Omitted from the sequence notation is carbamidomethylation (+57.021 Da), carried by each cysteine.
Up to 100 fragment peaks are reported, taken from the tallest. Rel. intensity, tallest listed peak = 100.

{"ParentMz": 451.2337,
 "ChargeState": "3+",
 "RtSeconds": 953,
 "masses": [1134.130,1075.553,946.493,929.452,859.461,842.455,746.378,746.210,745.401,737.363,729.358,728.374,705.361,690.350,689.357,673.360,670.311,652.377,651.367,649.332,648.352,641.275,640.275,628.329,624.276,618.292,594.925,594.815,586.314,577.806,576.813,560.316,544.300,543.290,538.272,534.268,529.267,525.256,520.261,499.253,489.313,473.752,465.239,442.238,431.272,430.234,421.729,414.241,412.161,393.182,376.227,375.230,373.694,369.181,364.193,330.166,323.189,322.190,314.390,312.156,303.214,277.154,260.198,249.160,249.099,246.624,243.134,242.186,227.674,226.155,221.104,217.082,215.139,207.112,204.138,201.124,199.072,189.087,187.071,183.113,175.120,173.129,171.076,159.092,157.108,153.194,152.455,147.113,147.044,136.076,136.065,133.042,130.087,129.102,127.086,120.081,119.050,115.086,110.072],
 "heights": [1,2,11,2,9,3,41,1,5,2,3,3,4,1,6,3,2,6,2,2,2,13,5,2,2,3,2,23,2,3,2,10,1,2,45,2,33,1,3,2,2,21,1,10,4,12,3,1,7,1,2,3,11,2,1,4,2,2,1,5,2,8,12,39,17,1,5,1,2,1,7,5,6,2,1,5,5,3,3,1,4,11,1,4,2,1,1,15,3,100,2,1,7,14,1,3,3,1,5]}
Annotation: 147.113 y_1, 303.214 y_2, 431.272 y_3, 560.316 y_4, 689.357 y_5, 746.378 y_6, 373.694 y_6²⁺, 859.461 y_7, 430.234 y_7²⁺, 946.493 y_8, 473.752 y_8²⁺, 538.272 y_9²⁺, 594.815 y_10²⁺, 277.154 b_2, 129.102 y_1-H2O, 130.087 y_1-NH3, 414.241 y_3-NH3, 543.290 y_4-NH3, 728.374 y_6-H2O, 729.358 y_6-NH3, 465.239 y_8-NH3²⁺, 529.267 y_9-H2O²⁺, 249.160 a_2, 173.129 int SL-CO, 183.113 int SL-H2O, 187.071 int GE, 189.087 int ES-CO, 199.072 int ES-H2O, 201.124 int SL, 215.139 int LE-CO, 217.082 int ES, 243.134 int LE, 312.156 int LES-H2O, 330.166 int LES, 136.076 imm(Y)
Suggested sequence: YLESLGEEQRK
Probability correct: 0.99
Lower-ranked matches: none close
Modifications: none
Elemental formula: C58H94N16O21
Theoretical neutral mass: 1350.6779 Da
Mass error: +1.0 ppm
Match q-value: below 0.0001
Protein match: Nucleobindin-1 (NUCB1, Q02818)
Position in protein: 190-200
Species: Homo sapiens
Neutral mass: 1350.679 Da

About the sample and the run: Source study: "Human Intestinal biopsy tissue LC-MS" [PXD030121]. Organism of origin: Homo sapiens. Proteomic analysis of colon biopsy tissue from ulcerative colitis patients, comparing responders and non-responders to infliximab, and severe versus mild disease without infliximab history. The aim is to identify candidate drug targets and predictors of non-response to infliximab. The digest was prepared with trypsin. Instrument: Orbitrap Exploris 480 (fragmentation by HCD).